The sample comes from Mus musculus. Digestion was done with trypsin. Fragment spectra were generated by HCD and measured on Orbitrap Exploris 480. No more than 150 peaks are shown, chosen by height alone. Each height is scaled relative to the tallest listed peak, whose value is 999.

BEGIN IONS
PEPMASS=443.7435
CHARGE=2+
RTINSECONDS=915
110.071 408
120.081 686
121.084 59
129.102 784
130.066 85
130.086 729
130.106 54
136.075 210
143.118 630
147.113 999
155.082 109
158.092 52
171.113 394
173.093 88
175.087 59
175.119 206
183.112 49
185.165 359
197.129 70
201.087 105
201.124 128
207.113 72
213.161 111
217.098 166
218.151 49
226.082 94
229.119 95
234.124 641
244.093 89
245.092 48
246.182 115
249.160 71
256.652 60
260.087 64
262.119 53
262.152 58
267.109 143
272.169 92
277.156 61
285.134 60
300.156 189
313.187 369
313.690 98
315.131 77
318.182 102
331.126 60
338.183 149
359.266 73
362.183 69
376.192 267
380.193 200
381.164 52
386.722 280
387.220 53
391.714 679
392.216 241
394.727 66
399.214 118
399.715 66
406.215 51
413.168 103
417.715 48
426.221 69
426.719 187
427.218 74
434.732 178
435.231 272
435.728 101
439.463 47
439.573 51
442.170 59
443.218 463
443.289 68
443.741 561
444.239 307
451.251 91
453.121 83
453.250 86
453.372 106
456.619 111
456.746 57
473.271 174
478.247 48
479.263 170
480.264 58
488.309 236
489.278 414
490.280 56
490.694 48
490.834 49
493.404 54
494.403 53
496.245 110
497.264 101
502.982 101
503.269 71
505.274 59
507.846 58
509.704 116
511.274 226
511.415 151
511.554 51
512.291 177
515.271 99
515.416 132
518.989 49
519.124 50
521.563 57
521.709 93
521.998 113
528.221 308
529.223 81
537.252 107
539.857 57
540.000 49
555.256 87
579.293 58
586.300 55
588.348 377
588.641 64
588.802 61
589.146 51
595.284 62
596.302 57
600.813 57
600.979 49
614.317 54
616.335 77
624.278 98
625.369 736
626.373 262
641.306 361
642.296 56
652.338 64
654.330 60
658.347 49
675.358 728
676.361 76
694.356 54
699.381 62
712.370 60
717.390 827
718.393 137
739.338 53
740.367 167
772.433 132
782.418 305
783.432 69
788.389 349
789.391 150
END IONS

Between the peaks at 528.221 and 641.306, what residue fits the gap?
Here the gap is 113.085, a match for leucine or isoleucine (L/I) with its residue mass of 113.084.

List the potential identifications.
NFHELVK (prob. 0.99)

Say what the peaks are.
110.071	immonium H
120.081	immonium F
121.084	immonium F+i
129.102	y1-H2O
130.086	y1-NH3
130.106	y1-H2O+i
147.113	y1
234.124	a2
245.092	b2-NH3
246.182	y2
262.119	b2
313.187	y5(2+)
313.690	y5(2+)+i
359.266	y3
362.183	HEL-H2O internal
380.193	HEL internal
381.164	b3-H2O
386.722	y6(2+)
387.220	y6(2+)+i
435.231	precursor-NH3(2+)
443.741	precursor(2+)
444.239	precursor(2+)+i
479.263	HELV internal
480.264	HELV internal+i
488.309	y4
528.221	b4
529.223	b4+i
624.278	b5-NH3
625.369	y5
626.373	y5+i
641.306	b5
740.367	b6
772.433	y6
Another precursor seems to contribute: AVEVISNR, 2+, precursor 444.25. Ions: b2 171.113, y1 175.119, b3 300.156, y3 376.192, y4 489.278, y5 588.348, y6 717.390